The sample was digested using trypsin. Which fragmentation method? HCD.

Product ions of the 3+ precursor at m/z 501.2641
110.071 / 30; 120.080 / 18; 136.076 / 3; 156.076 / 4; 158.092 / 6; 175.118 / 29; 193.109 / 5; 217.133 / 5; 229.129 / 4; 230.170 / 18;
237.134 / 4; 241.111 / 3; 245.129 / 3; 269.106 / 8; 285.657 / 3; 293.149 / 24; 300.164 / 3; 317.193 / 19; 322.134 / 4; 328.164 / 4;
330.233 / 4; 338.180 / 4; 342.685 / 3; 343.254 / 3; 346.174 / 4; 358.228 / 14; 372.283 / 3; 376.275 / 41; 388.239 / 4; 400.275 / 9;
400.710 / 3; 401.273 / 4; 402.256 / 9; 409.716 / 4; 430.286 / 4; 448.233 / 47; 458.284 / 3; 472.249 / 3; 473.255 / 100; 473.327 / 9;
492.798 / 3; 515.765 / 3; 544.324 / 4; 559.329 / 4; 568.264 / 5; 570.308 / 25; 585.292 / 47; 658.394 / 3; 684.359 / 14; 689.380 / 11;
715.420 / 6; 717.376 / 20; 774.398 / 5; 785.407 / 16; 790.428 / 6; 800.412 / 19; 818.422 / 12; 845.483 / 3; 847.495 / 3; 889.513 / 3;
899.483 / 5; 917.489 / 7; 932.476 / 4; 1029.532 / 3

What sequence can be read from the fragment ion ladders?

The precursor sits at m/z 501.2641 with charge 3+, so the neutral mass is 1500.770 Da.

The y series is read from the C-terminus and starts from water plus a proton (19.018):
y1 175.118: +156.100 = R
y3 317.193: +142.075 = perhaps A + A
y4 448.233: +131.040 = M
y5 585.292: +137.059 = H
y6 684.359: +99.067 = V
y7 785.407: +101.048 = T
y8 932.476: +147.069 = F
y9 1029.532: +97.056 = P
Between the last y ion and the whole peptide (MH+): 472.25 = maybe D + Q, or E + N, or G + W, after taking off the terminal +229.16; order not shown

b-ion series, N-terminus onward, starting at 1.007 (a proton):
b1 358.228: +357.221 = Q with the terminal +229.16
b2 473.255: +115.027 = D
b3 570.308: +97.053 = P
b4 717.376: +147.068 = F
b5 818.422: +101.046 = T
b6 917.489: +99.067 = V

That gives (tmt)-QDPFTVHM[142.075]R; these steps do not settle the rest.

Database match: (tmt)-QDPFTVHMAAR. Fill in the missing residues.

142.075 Da is AA, whose residues add up to 142.074.
Peptide mass: 1500.771 Da (calculated).

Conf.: 99%
Annotated peaks: y1 = 175.118 | y3 = 317.193 | y4 = 448.233 | y5 = 585.292 | y5++ = 293.149 | y6 = 684.359 | y6++ = 342.685 | y7 = 785.407 | y8 = 932.476 | y9 = 1029.532 | b1 = 358.228 | b2 = 473.255 | b3 = 570.308 | b4 = 717.376 | b5 = 818.422 | b6 = 917.489 | y1-NH3 = 158.092 | y2-NH3 = 229.129 | y3-NH3 = 300.164 | y5-NH3 = 568.264 | b5-H2O = 800.412 | b6-H2O = 899.483 | a1 = 330.233 | a4 = 689.380 | a5 = 790.428 | internal PF-CO = 217.133 | internal VH = 237.134 | internal HM-CO = 241.111 | internal PF = 245.129 | internal HM = 269.106 | internal PFT-H2O = 328.164 | internal TVH = 338.180 | internal PFT = 346.174 | imm(H) = 110.071 | imm(F) = 120.080 | tag ion = 230.170